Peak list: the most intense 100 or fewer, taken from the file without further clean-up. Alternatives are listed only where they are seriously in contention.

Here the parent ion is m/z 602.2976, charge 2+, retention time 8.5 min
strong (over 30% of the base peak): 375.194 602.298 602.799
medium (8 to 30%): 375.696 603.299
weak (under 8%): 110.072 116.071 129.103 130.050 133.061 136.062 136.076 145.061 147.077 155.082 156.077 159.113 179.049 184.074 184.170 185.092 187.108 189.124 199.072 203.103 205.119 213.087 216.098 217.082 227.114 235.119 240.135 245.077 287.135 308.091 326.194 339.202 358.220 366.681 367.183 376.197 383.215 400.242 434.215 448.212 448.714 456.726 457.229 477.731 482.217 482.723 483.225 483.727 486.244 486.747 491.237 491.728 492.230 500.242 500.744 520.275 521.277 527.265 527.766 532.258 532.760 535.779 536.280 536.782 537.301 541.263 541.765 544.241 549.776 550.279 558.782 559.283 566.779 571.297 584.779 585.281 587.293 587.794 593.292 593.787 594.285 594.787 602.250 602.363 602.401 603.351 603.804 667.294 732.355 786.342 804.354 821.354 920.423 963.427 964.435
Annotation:
  205.119 y2
  667.294 y6
  804.354 y7
  558.782 y9++
  400.242 b3
  537.301 b4
  375.194 b6++
  456.726 b7++
  500.242 b8++
  549.776 b9++
  187.108 y2-H2O
  786.342 y7-H2O
  227.114 b2-NH3
  383.215 b3-NH3
  520.275 b4-NH3
  732.355 b6-NH3
  366.681 b6-NH3++
  448.212 b7-NH3++
  491.237 b8-H2O++
  491.728 b8-NH3++
  541.263 b9-NH3++
  593.292 precursor-H2O++
  602.298 precursor++
  185.092 int PD-CO
  213.087 int PD
  235.119 int HP
  110.072 H immonium
  136.076 Y immonium
  367.183 b6-NH3++ M+1
  375.696 b6++ M+1
  376.197 b6++ M+2
  448.714 b7-NH3++ M+1
  457.229 b7++ M+1
  492.230 b8-NH3++ M+1
  500.744 b8++ M+1
  521.277 b4-NH3 M+1
  541.765 b9-NH3++ M+1
  550.279 b9++ M+1
  559.283 y9++ M+1
  602.799 precursor++ M+1
  603.299 precursor++ M+2
  603.804 precursor++ M+3
Match: SRRHPDYSVS
Reliability: very high, 99%
Modified residues: none
Error: +1.2 ppm
Share of listed intensity explained: 76%
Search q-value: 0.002
Observed mass: 1202.581 Da

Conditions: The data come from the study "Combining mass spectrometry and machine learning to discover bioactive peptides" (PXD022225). Source species: Mus musculus. No protease was used to prepare these peptides. Fragmentation | HCD.